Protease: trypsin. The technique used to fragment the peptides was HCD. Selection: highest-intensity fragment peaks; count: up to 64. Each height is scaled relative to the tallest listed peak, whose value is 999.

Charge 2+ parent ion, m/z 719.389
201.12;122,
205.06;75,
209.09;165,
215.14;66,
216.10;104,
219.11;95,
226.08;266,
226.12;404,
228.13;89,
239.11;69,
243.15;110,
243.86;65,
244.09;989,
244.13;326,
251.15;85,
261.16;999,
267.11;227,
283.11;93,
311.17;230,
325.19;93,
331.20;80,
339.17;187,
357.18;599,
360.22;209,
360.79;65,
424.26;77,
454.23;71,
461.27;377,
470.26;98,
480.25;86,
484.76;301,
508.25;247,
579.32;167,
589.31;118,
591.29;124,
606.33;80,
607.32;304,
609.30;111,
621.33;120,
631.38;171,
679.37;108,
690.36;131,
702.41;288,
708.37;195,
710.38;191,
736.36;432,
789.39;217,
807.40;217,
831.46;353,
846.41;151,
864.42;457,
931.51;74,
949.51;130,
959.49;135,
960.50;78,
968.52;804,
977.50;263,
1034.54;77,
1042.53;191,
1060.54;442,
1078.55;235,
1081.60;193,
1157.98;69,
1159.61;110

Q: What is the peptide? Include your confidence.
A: ENLLHEAGITVNK
Probability: 99%

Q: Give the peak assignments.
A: 261.16 (y2) | 244.09 (b2) | 968.52 (y9) | 357.18 (b3) | 864.42 (b8) | 1060.54 (b10-H2O) | 736.36 (b6) | 461.27 (y4) | 831.46 (y8) | 244.13 (y2-NH3) | 607.32 (b5) | 484.76 (y9++) | 702.41 (y7) | 226.08 (b2-H2O) | 977.50 (b9) | 1078.55 (b10) | 267.11 (int. HE) | 789.39 (b7-H2O) | 807.40 (b7) | 360.22 (y3) | 708.37 (a6) | 1081.60 (y10) | 710.38 (parent-H2O++) | 339.17 (b3-H2O) | 631.38 (y6) | 579.32 (a5) | 846.41 (b8-H2O) | 949.51 (a9) | 201.12 (int. TV) | 589.31 (b11++) | 243.15 (y2-H2O) | 1159.61 (b11-H2O) | 216.10 (a2) | 470.26 (b4) | 228.13 (int. NL) | 480.25 (b9-H2O++) | 251.15 (int. LH) | 239.11 (int. HE-CO) | 215.14 (int. IT)

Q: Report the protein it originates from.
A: Serine hydroxymethyltransferase (glyA, Q8KC36), residues 349 to 361.

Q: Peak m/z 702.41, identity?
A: The annotation at m/z 702.41 is y7, which stands for the last 7 residues (AGITVNK), charge 1+.